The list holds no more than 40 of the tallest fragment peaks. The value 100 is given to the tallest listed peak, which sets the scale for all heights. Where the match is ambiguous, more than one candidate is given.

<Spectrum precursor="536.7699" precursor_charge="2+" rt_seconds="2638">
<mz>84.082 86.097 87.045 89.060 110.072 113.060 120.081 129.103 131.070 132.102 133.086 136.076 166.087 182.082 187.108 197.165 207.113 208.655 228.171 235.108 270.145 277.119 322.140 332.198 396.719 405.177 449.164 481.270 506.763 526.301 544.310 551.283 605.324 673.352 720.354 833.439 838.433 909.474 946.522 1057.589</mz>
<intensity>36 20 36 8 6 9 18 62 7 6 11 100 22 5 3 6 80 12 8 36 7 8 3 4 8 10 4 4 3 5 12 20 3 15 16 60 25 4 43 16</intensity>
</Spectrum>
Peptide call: YASTVKQEF, probability 99%
Molecular formula: C49H73N11O16; Theoretical neutral mass: 1071.5237 Da; Precursor mass error: +1.5 ppm; Cleavages seen: 5 of 8; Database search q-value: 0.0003; Protein match: Matrilin-1 (MATN1, P21941); Location: 85-93; Species: Homo sapiens; Observed mass: 1071.525 Da
Peak annotations: immonium Y (136.076), a2 (207.113), immonium K-NH3 (84.082), b2 (235.108), y7 (838.433), y1 (166.087), y4 (551.283), immonium F (120.081), b4-H2O (405.177), VK internal (228.171), y2-H2O (277.119), y8 (909.474), b3 (322.140)

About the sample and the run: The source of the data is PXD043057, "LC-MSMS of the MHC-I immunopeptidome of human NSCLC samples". Source organism: Homo sapiens. No enzymatic digestion preceded the measurement of these peptides. Acquisition instrument: orbitrap.